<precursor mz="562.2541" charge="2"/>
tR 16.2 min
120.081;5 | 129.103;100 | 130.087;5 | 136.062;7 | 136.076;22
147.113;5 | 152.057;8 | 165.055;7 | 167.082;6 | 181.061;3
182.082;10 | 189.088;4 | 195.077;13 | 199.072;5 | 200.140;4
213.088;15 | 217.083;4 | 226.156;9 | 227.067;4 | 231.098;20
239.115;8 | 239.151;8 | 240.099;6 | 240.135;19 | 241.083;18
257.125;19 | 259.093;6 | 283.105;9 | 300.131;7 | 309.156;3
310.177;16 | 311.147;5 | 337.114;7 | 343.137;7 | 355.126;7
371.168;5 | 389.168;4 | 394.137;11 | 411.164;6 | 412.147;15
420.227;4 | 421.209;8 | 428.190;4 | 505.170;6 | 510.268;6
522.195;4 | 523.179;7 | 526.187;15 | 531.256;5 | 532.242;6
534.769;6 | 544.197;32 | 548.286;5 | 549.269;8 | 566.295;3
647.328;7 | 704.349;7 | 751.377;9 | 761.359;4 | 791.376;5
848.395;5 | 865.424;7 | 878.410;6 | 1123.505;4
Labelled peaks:
  182.082 y1
  310.177 y2
  566.295 y4
  751.377 y6
  865.424 y7
  259.093 b2
  420.227 y3-H2O
  421.209 y3-NH3
  548.286 y4-H2O
  549.269 y4-NH3
  848.395 y7-NH3
  241.083 b2-H2O
  355.126 b3-H2O
  412.147 b4-H2O
  231.098 a2
  1123.505 precursor
  300.131 internal NGQ
  428.190 internal NGQQ
  136.076 immonium Y
Putative peptide: EENGQQQKY [firm]
PTMs: none
Formula: C46H70N14O19
Calculated mass: 1122.4942 Da
Precursor mass error: -0.5 ppm
Explained intensity: 29%
Bonds covered: 5 of 8
Source protein: DNA polymerase lambda (POLL, Q9UGP5)
Protein's organism: Homo sapiens
Neutral mass: 1122.494 Da

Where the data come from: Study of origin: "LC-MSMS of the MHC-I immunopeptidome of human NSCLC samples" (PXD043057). Origin (species): Homo sapiens. These peptides were analyzed without prior protease digestion. These spectra were measured on orbitrap.